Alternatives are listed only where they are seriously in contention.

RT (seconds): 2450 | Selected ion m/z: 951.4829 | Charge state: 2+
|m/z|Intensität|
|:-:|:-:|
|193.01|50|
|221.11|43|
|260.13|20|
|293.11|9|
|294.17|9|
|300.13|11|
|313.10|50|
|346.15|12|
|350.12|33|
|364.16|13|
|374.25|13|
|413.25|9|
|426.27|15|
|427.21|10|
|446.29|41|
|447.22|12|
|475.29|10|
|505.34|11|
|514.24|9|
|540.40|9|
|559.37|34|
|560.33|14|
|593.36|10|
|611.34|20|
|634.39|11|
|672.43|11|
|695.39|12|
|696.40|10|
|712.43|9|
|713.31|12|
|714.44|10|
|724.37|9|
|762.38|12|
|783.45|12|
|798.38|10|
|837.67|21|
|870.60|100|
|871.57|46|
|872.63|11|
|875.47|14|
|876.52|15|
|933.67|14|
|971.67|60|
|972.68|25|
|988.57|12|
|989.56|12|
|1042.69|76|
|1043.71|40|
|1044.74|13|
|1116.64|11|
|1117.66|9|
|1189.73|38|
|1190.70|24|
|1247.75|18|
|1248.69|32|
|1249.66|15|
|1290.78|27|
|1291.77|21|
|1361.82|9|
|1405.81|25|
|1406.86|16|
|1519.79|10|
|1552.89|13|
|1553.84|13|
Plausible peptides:
1. GYEFDTFATPTIIGEIK, probability 0.99
Molecular formula: C89H132N18O28; Precursor mass error: +2.8 ppm; Intensity explained: 61%; Bonds covered: 12 of 16; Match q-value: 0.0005
Ion assignments:
m/z 193.01: a2
m/z 221.11: b2
m/z 260.13: y2
m/z 350.12: b3
m/z 446.29: y4
m/z 447.22: y4 13C
m/z 559.37: y5
m/z 560.33: y5 13C
m/z 672.43: y6
m/z 695.39: b6-H2O
m/z 713.31: b6
m/z 870.60: y8
m/z 871.57: y8 13C
m/z 971.67: y9
m/z 972.68: y9 13C
m/z 1042.69: y10
m/z 1043.71: y10 13C
m/z 1189.73: y11
m/z 1190.70: y11 13C
m/z 1290.78: y12
m/z 1291.77: y12 13C
m/z 1405.81: y13
m/z 1406.86: y13 13C
m/z 1552.89: y14
m/z 1553.84: y14 13C

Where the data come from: Experimental condition: organism: enrichment culture (Acetobacterium wieringae and Comamonas sp.); material: cells; medium: H2/bicarbonate minimal medium; treatment: isoprene; time: 10 days. The enzyme used for digestion was trypsin. MS2 spectra: HCD, acquired on Orbitrap Fusion Lumos. Fragments were measured at unit resolution, so match them within 0.5 m/z.